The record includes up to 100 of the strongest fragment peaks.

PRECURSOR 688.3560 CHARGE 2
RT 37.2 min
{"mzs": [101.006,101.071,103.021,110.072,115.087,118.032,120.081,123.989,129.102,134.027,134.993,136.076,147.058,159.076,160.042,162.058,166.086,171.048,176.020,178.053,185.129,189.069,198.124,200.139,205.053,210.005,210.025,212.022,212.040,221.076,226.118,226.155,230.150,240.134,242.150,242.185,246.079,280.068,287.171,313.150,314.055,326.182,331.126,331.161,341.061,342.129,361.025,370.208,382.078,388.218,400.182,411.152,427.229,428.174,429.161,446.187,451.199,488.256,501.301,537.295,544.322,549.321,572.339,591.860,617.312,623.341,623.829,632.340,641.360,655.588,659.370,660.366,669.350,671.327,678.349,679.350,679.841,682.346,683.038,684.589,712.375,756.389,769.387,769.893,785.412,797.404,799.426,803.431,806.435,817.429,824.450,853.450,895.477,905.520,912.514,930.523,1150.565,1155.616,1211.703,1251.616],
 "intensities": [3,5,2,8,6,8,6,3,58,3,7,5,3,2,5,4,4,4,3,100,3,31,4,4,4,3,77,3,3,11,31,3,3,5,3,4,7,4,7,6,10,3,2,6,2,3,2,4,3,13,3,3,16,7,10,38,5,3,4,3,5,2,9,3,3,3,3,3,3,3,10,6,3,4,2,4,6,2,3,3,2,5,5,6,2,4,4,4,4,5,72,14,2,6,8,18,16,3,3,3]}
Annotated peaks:
ion	m/z
immonium Q	101.071
y2	221.076
b2	242.185
y3-18	331.126
y4-18	428.174
y4-17	429.161
y4	446.187
b7-18	641.360
b7	659.370
precursor-18(2+)	679.350
precursor-17(2+)	679.841
b9-18	799.426
b10-18	912.514
b10	930.523
Rank 1: LKSSGSVASLPQSD
Certainty: fairly confident
Alternative assignments: nothing close
Modifications: none | Chemical formula: C57H98N16O23 | Calculated monoisotopic mass: 1374.6991 Da | Share of listed intensity explained: 15% | Bonds covered: 4 of 13 | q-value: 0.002 | Organism: Homo sapiens

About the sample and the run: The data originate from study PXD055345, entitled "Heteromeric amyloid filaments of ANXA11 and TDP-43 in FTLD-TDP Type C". The sample analysed here came from Homo sapiens. Enzyme: chymotrypsin. The instrument in this experiment was Q Exactive Plus; ions were fragmented by HCD.